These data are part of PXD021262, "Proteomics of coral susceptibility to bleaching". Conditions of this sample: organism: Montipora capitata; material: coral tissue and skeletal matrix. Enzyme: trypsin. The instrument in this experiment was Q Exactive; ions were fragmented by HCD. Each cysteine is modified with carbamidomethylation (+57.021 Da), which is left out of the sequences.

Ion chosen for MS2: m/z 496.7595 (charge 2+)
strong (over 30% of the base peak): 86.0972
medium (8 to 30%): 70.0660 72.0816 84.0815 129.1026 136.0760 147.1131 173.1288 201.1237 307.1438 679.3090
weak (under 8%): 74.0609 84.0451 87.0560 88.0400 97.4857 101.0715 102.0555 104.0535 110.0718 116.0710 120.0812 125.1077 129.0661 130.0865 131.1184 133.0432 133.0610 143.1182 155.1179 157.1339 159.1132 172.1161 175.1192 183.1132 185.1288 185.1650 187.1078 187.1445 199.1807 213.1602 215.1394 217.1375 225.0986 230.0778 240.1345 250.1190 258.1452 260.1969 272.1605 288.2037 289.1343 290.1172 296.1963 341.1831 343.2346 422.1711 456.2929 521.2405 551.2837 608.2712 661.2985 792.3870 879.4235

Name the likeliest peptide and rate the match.
LSLASVDCK
Certainty: 0.99

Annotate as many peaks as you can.
imm V = 72.08, imm K-NH3 = 84.08, imm L/I = 86.10, imm D = 88.04, y1-H2O = 129.10, y1-NH3 = 130.09, imm C(cam) = 133.04, y1 = 147.11, int. LA-CO = 157.13, int. SV-CO = 159.11, a2 = 173.13, b2-H2O = 183.11, int. LA = 185.13, int. SV = 187.11, b2 = 201.12, int. ASV-H2O = 240.13, int. ASV = 258.15, int. SLA = 272.16, y2-H2O = 289.13, y2-NH3 = 290.12, b3-H2O = 296.20, y2 = 307.14, y3 = 422.17, y4 = 521.24, y5 = 608.27, y6-H2O = 661.30, y6 = 679.31, y7 = 792.39, y8 = 879.42

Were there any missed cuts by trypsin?
None were missed.

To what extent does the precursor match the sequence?
Error in ppm: +3.6 (calculated m/z 496.7577).

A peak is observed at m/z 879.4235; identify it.
Peak at m/z 879.4235, assigned y8: the last 8 residues (SLASVDCK), charge 1+.